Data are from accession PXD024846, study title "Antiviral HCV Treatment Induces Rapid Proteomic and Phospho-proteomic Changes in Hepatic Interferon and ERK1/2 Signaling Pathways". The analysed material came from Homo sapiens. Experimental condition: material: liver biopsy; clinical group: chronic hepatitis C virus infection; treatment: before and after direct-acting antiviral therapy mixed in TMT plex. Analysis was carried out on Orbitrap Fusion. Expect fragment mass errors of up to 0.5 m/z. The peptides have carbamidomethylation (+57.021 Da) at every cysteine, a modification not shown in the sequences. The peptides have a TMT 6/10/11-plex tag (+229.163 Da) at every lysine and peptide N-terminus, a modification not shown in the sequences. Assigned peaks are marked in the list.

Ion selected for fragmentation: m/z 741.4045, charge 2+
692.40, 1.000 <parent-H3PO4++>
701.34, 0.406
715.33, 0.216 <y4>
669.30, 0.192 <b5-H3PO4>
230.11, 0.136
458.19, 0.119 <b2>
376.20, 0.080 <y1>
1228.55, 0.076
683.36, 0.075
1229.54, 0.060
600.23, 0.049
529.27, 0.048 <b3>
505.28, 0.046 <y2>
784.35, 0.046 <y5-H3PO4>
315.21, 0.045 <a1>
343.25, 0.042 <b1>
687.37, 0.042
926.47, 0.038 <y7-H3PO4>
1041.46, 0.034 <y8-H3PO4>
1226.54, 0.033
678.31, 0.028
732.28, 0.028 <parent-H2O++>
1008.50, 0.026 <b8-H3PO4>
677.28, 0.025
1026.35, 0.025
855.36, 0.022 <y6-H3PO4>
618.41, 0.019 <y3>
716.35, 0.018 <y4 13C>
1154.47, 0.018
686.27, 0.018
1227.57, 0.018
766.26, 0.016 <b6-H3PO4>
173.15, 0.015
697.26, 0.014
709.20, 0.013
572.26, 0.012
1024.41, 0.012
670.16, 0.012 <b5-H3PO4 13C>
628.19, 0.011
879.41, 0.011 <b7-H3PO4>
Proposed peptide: IDAAS(+79.97)PLEK, probability 0.99
Mods: phosphorylation on S5
Elemental formula: C57[13C]8H111N12[15N]2O22P
Theoretical neutral mass: 1480.7944 Da
Precursor error: +0.0 ppm
Intensity explained: 65%
Neutral mass: 1480.794 Da
Stretches of unproven order: A4-S5